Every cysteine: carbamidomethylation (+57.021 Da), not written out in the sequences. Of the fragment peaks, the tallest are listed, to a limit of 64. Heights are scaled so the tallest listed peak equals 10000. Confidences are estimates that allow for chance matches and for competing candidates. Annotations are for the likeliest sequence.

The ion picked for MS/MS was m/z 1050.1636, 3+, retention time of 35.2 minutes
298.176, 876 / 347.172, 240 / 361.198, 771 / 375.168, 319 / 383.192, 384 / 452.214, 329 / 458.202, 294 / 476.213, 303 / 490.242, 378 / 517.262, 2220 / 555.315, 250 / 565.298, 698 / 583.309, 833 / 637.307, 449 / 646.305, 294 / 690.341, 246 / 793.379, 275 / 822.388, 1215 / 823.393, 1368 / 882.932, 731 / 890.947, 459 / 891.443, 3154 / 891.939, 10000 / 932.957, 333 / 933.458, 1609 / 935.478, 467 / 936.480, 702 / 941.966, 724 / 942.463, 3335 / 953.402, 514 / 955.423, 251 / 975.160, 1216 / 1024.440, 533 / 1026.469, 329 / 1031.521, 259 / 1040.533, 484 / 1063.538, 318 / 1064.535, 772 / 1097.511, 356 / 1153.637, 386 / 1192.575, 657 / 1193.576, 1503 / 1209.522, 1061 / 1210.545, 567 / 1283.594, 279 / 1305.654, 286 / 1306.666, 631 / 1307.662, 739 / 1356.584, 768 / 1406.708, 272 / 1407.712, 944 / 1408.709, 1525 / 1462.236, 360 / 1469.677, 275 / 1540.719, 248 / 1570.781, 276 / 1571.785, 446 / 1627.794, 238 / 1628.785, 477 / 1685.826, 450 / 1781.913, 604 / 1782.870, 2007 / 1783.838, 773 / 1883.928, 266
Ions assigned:
517.262  y5
646.305  y6 +E
793.379  y7 +F
953.402  y8 +C
1024.440  y9 +A
1209.522  y11 +GQ
1356.584  y12 +F
1469.677  y13 +L
1540.719  y14 +A
1283.594  y25++
298.176  b3 +SLP
583.309  b6 +DGI
452.214  b5-H2O
565.298  b6-H2O
555.315  a6
Matches:
* SLPDGIPVAGMAGDQQAALFGQACFEPGESK, probable, 90%
Modified residues: only the fixed ones | Chemical formula: C136H210N36O46S2 | Theoretical neutral mass: 3147.4641 Da | Precursor error: +1.5 ppm | Matched intensity: 17% | Backbone bonds with an ion: 11 of 30 | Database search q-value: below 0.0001 | Protein match: Glycerol kinase (glpK, Q1CXI5) | Organism: Myxococcus xanthus | Observed mass: 3147.469 Da

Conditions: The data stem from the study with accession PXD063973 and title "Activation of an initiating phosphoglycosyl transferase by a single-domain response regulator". Sample source (organism): Myxococcus xanthus DK 1622. Experimental condition: strain: DK1622 background; material: cells. Proteolysis was carried out with trypsin. Spectra were acquired by HCD fragmentation; the instrument was Orbitrap Exploris 480.